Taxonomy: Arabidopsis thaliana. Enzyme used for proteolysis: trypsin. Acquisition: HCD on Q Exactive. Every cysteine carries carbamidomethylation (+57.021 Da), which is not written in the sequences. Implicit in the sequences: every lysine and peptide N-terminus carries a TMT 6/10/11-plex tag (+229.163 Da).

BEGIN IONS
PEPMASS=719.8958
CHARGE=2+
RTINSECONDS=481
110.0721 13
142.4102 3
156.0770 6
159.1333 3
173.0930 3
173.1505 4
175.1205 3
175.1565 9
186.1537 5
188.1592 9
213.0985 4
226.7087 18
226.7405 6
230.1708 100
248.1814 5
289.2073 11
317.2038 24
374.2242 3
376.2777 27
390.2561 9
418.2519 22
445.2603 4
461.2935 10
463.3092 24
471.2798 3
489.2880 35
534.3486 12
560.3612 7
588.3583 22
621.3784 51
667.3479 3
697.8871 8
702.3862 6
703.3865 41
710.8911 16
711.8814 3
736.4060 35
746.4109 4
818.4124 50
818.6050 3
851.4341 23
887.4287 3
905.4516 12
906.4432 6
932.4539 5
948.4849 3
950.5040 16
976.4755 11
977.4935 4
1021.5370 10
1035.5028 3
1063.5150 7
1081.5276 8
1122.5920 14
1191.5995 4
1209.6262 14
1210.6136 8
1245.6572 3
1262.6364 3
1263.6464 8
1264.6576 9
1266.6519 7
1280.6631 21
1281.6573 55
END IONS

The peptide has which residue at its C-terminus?
Lysine (K).

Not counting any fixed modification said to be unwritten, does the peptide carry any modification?
Negative.

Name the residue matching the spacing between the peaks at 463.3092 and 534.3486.
The gap comes to 71.0394. The residue that fits is alanine (A), residue mass 71.0371.

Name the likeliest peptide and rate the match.
STAVDDSASK 90%

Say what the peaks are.
173.0930 int TA
230.1708 cleaved tag
289.2073 a1
317.2038 b1
376.2777 y1
390.2561 a2
418.2519 b2
461.2935 a3
463.3092 y2
471.2798 b3-H2O
489.2880 b3
534.3486 y3
560.3612 a4
588.3583 b4
621.3784 y4
703.3865 b5
710.8911 precursor-H2O++
736.4060 y5
818.4124 b6
851.4341 y6
887.4287 b7-H2O
905.4516 b7
906.4432 b7 M+1
948.4849 a8
950.5040 y7
976.4755 b8
977.4935 b8 M+1
1021.5370 y8
1063.5150 b9
1122.5920 y9

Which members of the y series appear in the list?
y1, y2, y3, y4, y5, y6, y7, y8 and y9.

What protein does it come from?
(thale cress) hypothetical protein (At5g39590, A0A178UH81), residues 267 to 276 (not unique: other genes encoding it, 2).